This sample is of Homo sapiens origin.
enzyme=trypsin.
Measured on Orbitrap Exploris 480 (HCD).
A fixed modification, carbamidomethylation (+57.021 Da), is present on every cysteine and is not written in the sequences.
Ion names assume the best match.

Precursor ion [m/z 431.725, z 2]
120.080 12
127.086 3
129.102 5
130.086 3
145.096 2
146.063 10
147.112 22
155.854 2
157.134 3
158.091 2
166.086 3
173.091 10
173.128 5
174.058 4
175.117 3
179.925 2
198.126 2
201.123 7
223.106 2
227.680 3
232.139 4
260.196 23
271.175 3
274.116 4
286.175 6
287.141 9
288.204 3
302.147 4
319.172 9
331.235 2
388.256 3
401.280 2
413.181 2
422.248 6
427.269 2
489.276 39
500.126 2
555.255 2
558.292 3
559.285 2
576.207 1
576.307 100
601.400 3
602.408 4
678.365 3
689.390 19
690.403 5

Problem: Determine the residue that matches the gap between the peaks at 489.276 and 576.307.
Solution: The two peaks differ by 87.031; this matches serine (S), residue mass 87.032.

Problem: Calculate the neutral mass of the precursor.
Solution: Taking the proton mass 1.00728 off the m/z and then multiplying by 2 gives 861.435 Da.

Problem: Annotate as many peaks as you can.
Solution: y5 at 576.307, y4 at 489.276, y1 at 147.112, y6 at 689.390, a1 at 146.063, b2 at 287.141, int. LS at 201.123, y1-H2O at 129.102, int. LS-CO at 173.128, b1 at 174.058, y1-NH3 at 130.086, y5-H2O at 558.292, b4-H2O at 413.181, y5-NH3 at 559.285

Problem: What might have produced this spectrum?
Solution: (ac)-MLSGERK - 0.95

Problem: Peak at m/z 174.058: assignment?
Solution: Identity of m/z 174.058: b1 - the first residue (M), charge 1+.

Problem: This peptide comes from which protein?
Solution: Ras-interacting protein 1 (RASIP1, Q5U651), residues 1 to 7.

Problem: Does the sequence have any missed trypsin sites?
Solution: Missed after R6; count 1.